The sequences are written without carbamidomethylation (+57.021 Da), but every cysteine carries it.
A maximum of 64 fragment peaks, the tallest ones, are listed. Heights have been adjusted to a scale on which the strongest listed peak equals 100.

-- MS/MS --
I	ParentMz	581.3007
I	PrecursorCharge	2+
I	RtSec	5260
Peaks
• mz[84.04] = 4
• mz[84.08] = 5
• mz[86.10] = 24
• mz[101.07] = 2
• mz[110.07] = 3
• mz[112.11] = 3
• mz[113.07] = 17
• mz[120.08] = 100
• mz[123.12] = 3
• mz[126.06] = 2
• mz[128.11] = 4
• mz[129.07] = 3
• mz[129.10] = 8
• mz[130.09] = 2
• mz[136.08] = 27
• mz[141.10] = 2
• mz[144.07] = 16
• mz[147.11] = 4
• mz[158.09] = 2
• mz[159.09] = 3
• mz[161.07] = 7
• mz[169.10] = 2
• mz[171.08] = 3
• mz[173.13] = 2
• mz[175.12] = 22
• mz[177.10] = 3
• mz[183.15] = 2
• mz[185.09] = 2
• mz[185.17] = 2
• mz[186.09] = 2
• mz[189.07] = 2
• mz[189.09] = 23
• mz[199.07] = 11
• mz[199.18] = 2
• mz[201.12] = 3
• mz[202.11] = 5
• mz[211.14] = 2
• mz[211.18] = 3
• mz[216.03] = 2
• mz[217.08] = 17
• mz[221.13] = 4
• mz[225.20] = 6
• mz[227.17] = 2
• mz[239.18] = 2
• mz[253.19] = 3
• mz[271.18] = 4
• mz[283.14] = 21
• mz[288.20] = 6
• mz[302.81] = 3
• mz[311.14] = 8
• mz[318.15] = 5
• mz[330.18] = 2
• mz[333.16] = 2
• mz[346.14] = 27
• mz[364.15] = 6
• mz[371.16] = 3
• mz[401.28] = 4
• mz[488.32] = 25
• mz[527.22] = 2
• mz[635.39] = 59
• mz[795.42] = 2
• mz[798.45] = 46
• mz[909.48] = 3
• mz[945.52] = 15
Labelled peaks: 120.08 = immonium F, 635.39 = y5, 798.45 = y6, 136.08 = immonium Y, 346.14 = b3-18, 488.32 = y4, 86.10 = immonium L/I, 189.09 = a2, 175.12 = y1, 283.14 = int. FY-28, 217.08 = b2, 945.52 = y7, 199.07 = b2-18, 311.14 = int. FY, 288.20 = y2, 364.15 = b3, 271.18 = y2-17, 401.28 = y3, 201.12 = int. SI, 158.09 = y1-17, 227.17 = int. IL, 173.13 = int. SI-28, 199.18 = int. IL-28
Matches:
1. DTFYFSILR [confident, 99%]
Chemical formula: C56H80N12O15
Error: +0.2 ppm
Cleavages seen: 7 of 8
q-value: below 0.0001
Order not shown by the fragments: D1-T2

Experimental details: Material from Mus musculus was analysed. Recorded for this sample: strain: C57BL/6; material: jejunum enterocytes. Proteolytic enzyme: trypsin. Dissociation method: HCD.